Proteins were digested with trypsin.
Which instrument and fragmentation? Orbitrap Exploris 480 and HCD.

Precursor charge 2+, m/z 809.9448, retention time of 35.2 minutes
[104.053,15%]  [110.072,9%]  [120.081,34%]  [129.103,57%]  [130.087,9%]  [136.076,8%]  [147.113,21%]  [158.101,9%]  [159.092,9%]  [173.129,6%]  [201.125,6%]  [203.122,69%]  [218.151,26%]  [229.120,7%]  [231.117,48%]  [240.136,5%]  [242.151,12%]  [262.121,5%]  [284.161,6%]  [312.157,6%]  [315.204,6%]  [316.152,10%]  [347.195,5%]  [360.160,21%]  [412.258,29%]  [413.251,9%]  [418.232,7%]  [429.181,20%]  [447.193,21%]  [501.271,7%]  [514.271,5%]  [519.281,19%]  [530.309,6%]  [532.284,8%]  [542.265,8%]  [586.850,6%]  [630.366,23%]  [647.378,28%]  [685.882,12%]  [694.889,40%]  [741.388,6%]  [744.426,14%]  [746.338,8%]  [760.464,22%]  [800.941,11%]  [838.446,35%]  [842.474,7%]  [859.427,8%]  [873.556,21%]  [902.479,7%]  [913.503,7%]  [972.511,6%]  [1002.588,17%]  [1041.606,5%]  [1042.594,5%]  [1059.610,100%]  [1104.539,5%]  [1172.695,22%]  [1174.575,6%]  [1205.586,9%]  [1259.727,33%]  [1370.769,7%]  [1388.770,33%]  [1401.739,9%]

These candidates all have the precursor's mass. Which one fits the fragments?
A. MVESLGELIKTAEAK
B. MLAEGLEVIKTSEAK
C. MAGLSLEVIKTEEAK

MVESLGELIKTAEAK (A). Matched ions (b and y): 24 for A, 5 for B and 6 for C.

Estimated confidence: near certain
Assigned peaks: y10 at 1059.610, a2 at 203.122, y1-H2O at 129.103, b2 at 231.117, y13++ at 694.889, y13 at 1388.770, y12 at 1259.727, y6 at 647.378, y2 at 218.151, y12++ at 630.366, y11 at 1172.695, y7 at 760.464, y1 at 147.113, b3 at 360.160, b4 at 447.193, b4-H2O at 429.181, y5 at 519.281, y9 at 1002.588, immonium M at 104.053, y14++ at 744.426, y13-H2O++ at 685.882, prec-H2O++ at 800.941, int VES at 316.152, b13 at 1401.739, y1-NH3 at 130.087, b7 at 746.338, b8 at 859.427, b5-H2O at 542.265, y5-H2O at 501.271, int VE at 229.120, y13-H2O at 1370.769, y4 at 418.232, y2-NH3 at 201.125, b9 at 972.511, y10++ at 530.309, y11++ at 586.850, y3 at 347.195, y10-H2O at 1041.606